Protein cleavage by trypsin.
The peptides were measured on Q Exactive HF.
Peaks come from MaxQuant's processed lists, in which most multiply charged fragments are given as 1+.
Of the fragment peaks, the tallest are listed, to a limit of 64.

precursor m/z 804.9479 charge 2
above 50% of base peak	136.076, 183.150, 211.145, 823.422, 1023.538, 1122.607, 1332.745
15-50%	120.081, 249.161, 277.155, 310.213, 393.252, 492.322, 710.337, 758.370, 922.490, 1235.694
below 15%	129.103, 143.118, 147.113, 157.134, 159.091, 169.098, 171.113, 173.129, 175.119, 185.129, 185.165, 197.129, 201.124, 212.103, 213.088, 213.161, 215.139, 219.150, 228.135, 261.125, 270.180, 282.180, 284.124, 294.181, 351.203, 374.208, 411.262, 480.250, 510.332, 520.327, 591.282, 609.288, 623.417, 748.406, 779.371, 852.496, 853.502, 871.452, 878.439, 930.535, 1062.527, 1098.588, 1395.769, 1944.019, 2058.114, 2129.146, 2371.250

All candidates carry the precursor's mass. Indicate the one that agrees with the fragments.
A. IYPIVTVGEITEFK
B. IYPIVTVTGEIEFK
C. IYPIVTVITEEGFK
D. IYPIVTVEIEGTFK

The peptide is IYPIVTVITEEGFK (C).

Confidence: very high, 99%
Assigned peaks: y1+ +K at 147.113, y2+ +F at 294.181, y3+ +G at 351.203, y4+ +E at 480.250, y5+ +E at 609.288, y6+ +T at 710.337, y7+ +I at 823.422, y8+ +V at 922.490, y9+ +T at 1023.538, y10+ +V at 1122.607, y11+ +I at 1235.694, y12+ +P at 1332.745, y13++ +Y at 748.406, b2+ +IY at 277.155, b3+ +P at 374.208, y1-H2O+ at 129.103, y5-H2O+ at 591.282, a2+ at 249.161, internal VT-CO at 173.129, internal PI-CO at 183.150, internal IV-CO at 185.165, internal IT-H2O at 197.129, internal VT at 201.124, internal PI at 211.145, internal IV at 213.161, internal IT at 215.139, internal YP at 261.125, internal PIV at 310.213, internal PIVT at 411.262, internal PIVTV at 510.332, internal PIVTVI at 623.417, imm F at 120.081, imm Y at 136.076